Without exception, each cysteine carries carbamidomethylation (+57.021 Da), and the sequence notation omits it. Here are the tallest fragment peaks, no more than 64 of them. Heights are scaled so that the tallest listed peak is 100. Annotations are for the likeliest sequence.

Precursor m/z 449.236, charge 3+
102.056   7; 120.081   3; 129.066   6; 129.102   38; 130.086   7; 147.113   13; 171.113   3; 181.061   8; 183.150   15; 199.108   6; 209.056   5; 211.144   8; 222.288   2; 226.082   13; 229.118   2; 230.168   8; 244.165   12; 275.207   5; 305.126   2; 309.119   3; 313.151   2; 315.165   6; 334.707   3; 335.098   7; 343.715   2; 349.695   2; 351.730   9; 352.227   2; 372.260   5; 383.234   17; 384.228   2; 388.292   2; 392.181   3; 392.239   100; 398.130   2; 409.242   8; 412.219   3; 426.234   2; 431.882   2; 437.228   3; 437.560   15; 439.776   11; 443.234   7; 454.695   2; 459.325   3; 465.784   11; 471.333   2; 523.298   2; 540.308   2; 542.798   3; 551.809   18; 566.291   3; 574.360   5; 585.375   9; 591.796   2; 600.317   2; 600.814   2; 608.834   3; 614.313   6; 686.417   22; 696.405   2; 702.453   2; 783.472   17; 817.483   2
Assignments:
y1 +K: 147.113
y2 +K: 275.207
y3 +L: 388.292
y4 +A: 459.325
y4(2+): 230.168
y5 +D: 574.360
y6 +K: 702.453
y6(2+): 351.730
y7 +D: 817.483
y7(2+): 409.242
y8(2+) +I: 465.784
y9(2+) +D: 523.298
y10(2+) +G: 551.809
y11(2+) +N: 608.834
y1-H2O: 129.102
y1-NH3: 130.086
y10-H2O(2+): 542.798
y11-NH3(2+): 600.317
b2-H2O: 226.082
b4-H2O: 398.130
a1: 102.056
prec-H2O(3+): 443.234
internal-KDA: 315.165
y11-NH3(2+) 13C: 600.814
Candidate sequences: {"ENGDIDKDALKK": "secure"}
Calculated monoisotopic mass: 1344.6885 Da | Share of listed intensity explained: 36% | Bond coverage: 11 of 11 | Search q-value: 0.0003 | Taxon: Psylliodes chrysocephalus | Precursor neutral mass: 1344.686 Da
Probable co-eluting peptide: LPTNVKPK (2+), giving b2 211.144, y2 244.165, y3 372.260, b4 426.234, y5 585.375, y6 686.417, y7 783.472

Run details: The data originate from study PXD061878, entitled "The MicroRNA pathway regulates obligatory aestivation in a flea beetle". organism=Psylliodes chrysocephalus. Recorded for this sample: material: whole body, adult females (pool of 4). Proteolytic enzyme: trypsin. Peptides were fragmented with HCD and the spectra were recorded on Q Exactive.